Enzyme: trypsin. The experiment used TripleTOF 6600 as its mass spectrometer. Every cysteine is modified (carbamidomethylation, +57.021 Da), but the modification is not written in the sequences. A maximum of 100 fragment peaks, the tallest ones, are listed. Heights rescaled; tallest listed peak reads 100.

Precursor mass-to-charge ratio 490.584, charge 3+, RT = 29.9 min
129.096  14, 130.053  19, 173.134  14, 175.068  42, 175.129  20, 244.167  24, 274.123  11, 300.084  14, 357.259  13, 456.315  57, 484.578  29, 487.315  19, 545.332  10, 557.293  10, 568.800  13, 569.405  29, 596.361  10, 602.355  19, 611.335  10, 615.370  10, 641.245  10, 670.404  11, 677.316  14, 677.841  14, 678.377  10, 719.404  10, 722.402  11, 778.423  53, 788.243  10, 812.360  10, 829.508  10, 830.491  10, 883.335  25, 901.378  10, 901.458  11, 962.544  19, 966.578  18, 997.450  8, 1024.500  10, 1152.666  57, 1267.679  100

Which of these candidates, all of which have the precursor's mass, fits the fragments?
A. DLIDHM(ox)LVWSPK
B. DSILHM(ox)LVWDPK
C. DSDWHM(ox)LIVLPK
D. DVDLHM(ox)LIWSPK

Answer C: DSDWHM(ox)LIVLPK. Counting the matched b and y ions gives 1 for A, 2 for B, 7 for C and 1 for D.

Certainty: almost certain
Fragment matches: 1267.679: y(10), 456.315: y(4), 1152.666: y(9), 569.405: y(5), 484.578: parent-H2O 3+, 883.335: b(7)-H2O, 244.167: y(2), 966.578: y(8), 300.084: b(3)-H2O, 829.508: y(7)